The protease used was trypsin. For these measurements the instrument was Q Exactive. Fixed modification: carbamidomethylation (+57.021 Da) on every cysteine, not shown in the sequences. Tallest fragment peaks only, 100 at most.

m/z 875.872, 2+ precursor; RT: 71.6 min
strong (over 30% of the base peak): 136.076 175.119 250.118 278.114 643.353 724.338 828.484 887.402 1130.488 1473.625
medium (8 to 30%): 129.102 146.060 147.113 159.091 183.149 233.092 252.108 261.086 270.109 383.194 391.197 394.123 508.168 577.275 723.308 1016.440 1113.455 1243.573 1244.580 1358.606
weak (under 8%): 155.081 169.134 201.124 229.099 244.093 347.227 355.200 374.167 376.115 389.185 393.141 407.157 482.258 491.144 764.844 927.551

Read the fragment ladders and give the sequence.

Precursor m/z 875.872 at 2+ works out to 1749.729 Da neutral mass.

The y ions, taken from the C-terminus, build up from water plus a proton (19.018):
y1 175.119: +156.101 = R
y3 391.197: +216.078 = a gap that may be D + T, or E + S (this step gives no order)
y4 577.275: +186.078 = W
y5 724.338: +147.063 = F
y6 887.402: +163.064 = Y
y7 1016.440: +129.038 = E
y8 1130.488: +114.048 = N
y9 1243.573: +113.085 = L/I
y10 1358.606: +115.033 = D
y11 1473.625: +115.019 = D
From the last y ion to the whole peptide (MH+): 277.11 = a gap that may be N + Y (this step gives no order)

b series, read from the N-terminus, starting from a proton (1.007):
b2 278.114: +277.107 = a gap that may be N + Y (this step gives no order)
b3 393.141: +115.027 = D
b4 508.168: +115.027 = D

Together the steps give [277.107 Da]DDLNEYFW[216.078 Da]R, with each open stretch written as its mass. Any L could be I.

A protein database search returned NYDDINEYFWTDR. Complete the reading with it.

277.107 = NY (calculated 277.106)
216.078 = TD (calculated 216.075)
Peptide mass: 1749.727 Da (calculated).

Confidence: 99%
Ions assigned:
| m/z | ion |
|---|---|
| 136.076 | immonium Y |
| 159.091 | immonium W |
| 175.119 | y1 |
| 244.093 | int NE |
| 250.118 | a2 |
| 261.086 | b2-NH3 |
| 278.114 | b2 |
| 374.167 | y3-NH3 |
| 376.115 | b3-NH3 |
| 391.197 | y3 |
| 393.141 | b3 |
| 394.123 | int YDD |
| 407.157 | int NEY |
| 491.144 | b4-NH3 |
| 508.168 | b4 |
| 577.275 | y4 |
| 724.338 | y5 |
| 887.402 | y6 |
| 1016.440 | y7 |
| 1113.455 | y8-NH3 |
| 1130.488 | y8 |
| 1243.573 | y9 |
| 1244.580 | y9 13C |
| 1358.606 | y10 |
| 1473.625 | y11 |